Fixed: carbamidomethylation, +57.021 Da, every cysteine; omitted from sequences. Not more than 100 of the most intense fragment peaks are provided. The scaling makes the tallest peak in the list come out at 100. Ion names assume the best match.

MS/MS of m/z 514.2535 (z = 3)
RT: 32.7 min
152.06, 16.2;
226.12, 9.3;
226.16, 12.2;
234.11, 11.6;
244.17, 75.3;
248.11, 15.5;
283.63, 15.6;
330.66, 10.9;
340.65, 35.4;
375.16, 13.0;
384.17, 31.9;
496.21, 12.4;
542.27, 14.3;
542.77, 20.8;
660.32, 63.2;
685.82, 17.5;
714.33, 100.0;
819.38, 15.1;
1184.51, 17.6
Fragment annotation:
| m/z | ion |
|---|---|
| 244.17 | y2 |
| 542.27 | y9 2+ |
| 685.82 | y12 2+ |
| 714.33 | y13 2+ |
| 226.16 | y2-H2O |
| 226.12 | int. QP |
Candidate sequences:
1) IGEGTHKEGMEQPK (probable)
Molecular formula: C64H105N19O23S
Theoretical neutral mass: 1539.7351 Da
Error: +2.3 ppm
Matched intensity: 45%
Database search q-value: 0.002
Protein match: Glucose/Sorbosone dehydrogenase domain-containing protein (SPO1940, Q5LS30)
Protein positions: 270-283
Residues the ladder does not order: E3-T5, H6-Q12, P13-K14

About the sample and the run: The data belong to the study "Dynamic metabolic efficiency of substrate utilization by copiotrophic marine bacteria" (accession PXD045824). The study covers Alteromonas macleodii and Ruegeria pomeroyi DSS-3. Sample conditions: strain: DSS-3; material: cells; medium: acetate. Digestion: trypsin. The data come from Orbitrap Fusion.